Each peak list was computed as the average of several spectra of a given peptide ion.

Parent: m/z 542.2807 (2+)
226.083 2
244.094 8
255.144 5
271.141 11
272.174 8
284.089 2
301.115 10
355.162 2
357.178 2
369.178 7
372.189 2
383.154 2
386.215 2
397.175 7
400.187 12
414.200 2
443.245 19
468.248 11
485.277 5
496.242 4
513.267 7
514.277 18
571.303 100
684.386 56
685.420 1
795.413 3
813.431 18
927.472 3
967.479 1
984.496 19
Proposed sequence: VGNELGAGNPR
P(correct): 99%
Elemental formula: C44H74N16O16
Bonds covered: 9 of 10
Residues the ladder does not order: P10-R11
Fragment annotation:
226.083 internal-NE-H2O
244.094 internal-NE
255.144 y2-NH3
271.141 b3
272.174 y2
301.115 internal-GNE
357.178 internal-NEL
372.189 a4
383.154 b4-NH3
386.215 y3
400.187 b4
414.200 internal-GNEL
443.245 y4
485.277 a5
496.242 b5-NH3
513.267 b5
514.277 y5
571.303 y6
684.386 y7
795.413 y8-H2O
813.431 y8
927.472 y9
967.479 y10-NH3
984.496 y10

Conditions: The sample analysed here came from Zea mays. Note that fragmentation was by CID.